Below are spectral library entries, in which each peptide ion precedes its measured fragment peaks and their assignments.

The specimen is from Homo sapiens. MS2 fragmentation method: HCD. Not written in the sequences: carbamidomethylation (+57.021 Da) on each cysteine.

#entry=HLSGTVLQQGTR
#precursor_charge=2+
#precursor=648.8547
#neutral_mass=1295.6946
110.072 ... 55.1 <immonium H>
110.079 ... 2.5
138.066 ... 5.0
158.093 ... 1.7 <y1-NH3>
168.232 ... 1.6
175.119 ... 1.9 <y1>
178.134 ... 5.1
179.139 ... 1.8
185.438 ... 1.7
223.155 ... 62.7 <a2>
234.125 ... 2.3
251.150 ... 80.6 <b2>
290.161 ... 9.3
320.170 ... 2.1 <b3-H2O>
333.187 ... 3.0 <y3>
338.181 ... 2.8 <b3>
461.249 ... 2.3 <y4>
515.497 ... 2.0
589.300 ... 4.3 <y5>
639.854 ... 4.3 <prec-H2O++>
668.546 ... 2.2
702.397 ... 4.2 <y6>
772.235 ... 2.6
801.461 ... 3.2 <y7>
902.499 ... 3.1 <y8>
959.522 ... 16.2 <y9>
1028.562 ... 3.8 <y10-H2O>
1029.540 ... 3.6 <y10-NH3>
1046.557 ... 100.0 <y10>
1159.643 ... 31.1 <y11>
1160.405 ... 3.5
1246.147 ... 2.7
Estimated confidence: 99%

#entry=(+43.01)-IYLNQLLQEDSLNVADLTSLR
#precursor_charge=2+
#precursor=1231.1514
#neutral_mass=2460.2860
136.076 ... 49.6 <immonium Y>
157.097 ... 12.9 <b1>
175.119 ... 39.2 <y1>
243.108 ... 40.1 <int NQ>
249.160 ... 12.4 <int YL-CO>
253.616 ... 13.3
277.155 ... 29.0 <int YL>
286.664 ... 11.8
286.785 ... 12.0
287.496 ... 18.7
320.160 ... 100.0 <b2>
339.166 ... 17.0
355.234 ... 12.4 <int QLL>
356.192 ... 53.8 <int LNQ>
374.387 ... 11.8
375.235 ... 40.0 <y3>
384.059 ... 12.0
391.197 ... 34.0 <int YLN>
399.903 ... 13.1
400.566 ... 12.8
433.244 ... 53.1 <b3>
447.938 ... 12.5
455.259 ... 11.9
455.448 ... 12.3
469.276 ... 20.0 <int LNQL>
476.283 ... 27.1 <y4>
519.256 ... 40.8 <int YLNQ>
538.629 ... 13.9
547.288 ... 24.5 <b4>
589.367 ... 83.5 <y5>
593.020 ... 13.3
632.345 ... 25.7
675.343 ... 50.0 <b5>
704.396 ... 27.4 <y6>
745.428 ... 12.6
775.432 ... 55.0 <y7>
781.903 ... 12.1
788.431 ... 38.2 <b6>
798.842 ... 12.4
845.071 ... 11.9
873.484 ... 17.7
876.425 ... 13.1
881.206 ... 12.7
897.619 ... 12.4
934.007 ... 18.1
988.552 ... 40.6 <y9>
1136.144 ... 12.0
1188.654 ... 48.0 <y11>
1189.675 ... 19.4
1192.866 ... 12.4
1262.656 ... 13.0
1303.706 ... 31.2
1405.000 ... 12.3
1414.733 ... 16.7 <y13-H2O>
1427.677 ... 11.7
1432.725 ... 50.5 <y13>
1543.783 ... 26.5
1560.786 ... 81.6 <y14>
1561.810 ... 29.4
1673.864 ... 79.6 <y15>
1684.159 ... 13.3
1775.388 ... 18.6
1786.992 ... 40.4
1795.765 ... 13.9
Estimated confidence: 99%

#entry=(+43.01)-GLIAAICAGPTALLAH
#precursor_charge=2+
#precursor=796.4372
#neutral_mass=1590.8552
110.072 ... 5.1 <immonium H>
119.049 ... 2.3
120.081 ... 3.5
133.086 ... 3.5
136.075 ... 4.2
148.529 ... 2.5
156.077 ... 11.9 <y1>
185.128 ... 8.8 <int IA>
186.124 ... 3.5 <a2>
214.119 ... 44.2 <b2>
227.114 ... 9.2 <y2>
256.166 ... 3.0 <int IAA>
299.208 ... 14.6 <a3>
327.202 ... 80.4 <b3>
340.197 ... 10.4 <y3>
369.253 ... 2.5 <int LIAA>
389.071 ... 2.7
398.240 ... 100.0 <b4>
409.161 ... 13.9
410.166 ... 15.3
416.192 ... 2.8
453.281 ... 3.2 <y4>
469.210 ... 2.7
469.277 ... 63.1 <b5>
511.287 ... 3.1
559.248 ... 2.7
582.357 ... 13.5 <b6>
624.373 ... 4.0
629.159 ... 10.2
671.312 ... 3.3
695.395 ... 3.5
710.628 ... 3.0
722.414 ... 15.8 <y7>
729.394 ... 3.4
762.061 ... 3.0
779.441 ... 29.3 <y8>
850.477 ... 18.2 <y9>
855.440 ... 8.6
908.456 ... 2.9
1010.511 ... 30.6 <y10>
1123.596 ... 19.5 <y11>
1124.572 ... 9.9
1194.606 ... 14.9
1265.666 ... 7.0 <y13>
1266.647 ... 3.9
Estimated confidence: 99%

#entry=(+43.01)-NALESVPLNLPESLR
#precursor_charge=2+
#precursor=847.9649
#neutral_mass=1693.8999
101.071 ... 3.4
115.050 ... 3.5
120.081 ... 13.9
143.118 ... 2.7
155.081 ... 3.8
157.134 ... 4.0 <int AL-CO>
158.056 ... 17.9 <b1>
158.092 ... 3.0 <y1-NH3>
169.133 ... 3.9 <int VP-CO>
171.077 ... 2.8
171.112 ... 3.7
173.129 ... 2.7 <int SL-CO>
175.119 ... 16.9 <y1>
183.149 ... 6.2 <int PL-CO>
185.128 ... 7.3 <int AL>
186.087 ... 4.2
197.128 ... 5.7 <int VP>
199.108 ... 4.3
201.099 ... 2.8 <a2>
201.122 ... 3.9 <int SL>
211.143 ... 7.7 <int PL>
212.102 ... 3.5
213.088 ... 3.4
214.119 ... 3.0
215.139 ... 3.1 <int LE-CO>
226.119 ... 4.0
228.133 ... 4.1 <int LN>
229.093 ... 72.8 <b2>
242.113 ... 15.5
243.133 ... 6.4 <int LE>
254.150 ... 2.7
263.139 ... 24.9
288.202 ... 2.8 <y2>
297.155 ... 9.7
299.170 ... 3.5
312.155 ... 10.4
314.181 ... 12.9 <a3>
325.150 ... 5.9 <b3-NH3>
325.187 ... 7.9 <int PLN>
342.177 ... 40.2 <b3>
372.192 ... 2.7
375.236 ... 5.5 <y3>
383.192 ... 5.9
389.183 ... 2.9
438.217 ... 3.2
438.279 ... 4.0
443.227 ... 3.2 <a4>
471.218 ... 7.1 <b4>
507.248 ... 4.4
540.240 ... 11.0 <b5-H2O>
558.248 ... 2.8 <b5>
584.305 ... 5.6 <y5-NH3>
599.320 ... 2.7
601.330 ... 14.2 <y5>
714.420 ... 5.1 <y6>
715.411 ... 2.8
828.456 ... 4.4 <y7>
999.576 ... 4.0
1000.568 ... 4.6
1021.568 ... 6.1 <y9-NH3>
1038.593 ... 100.0 <y9>
1137.660 ... 5.5 <y10>
1224.696 ... 14.8 <y11>
1353.745 ... 7.9 <y12>
Estimated confidence: 90%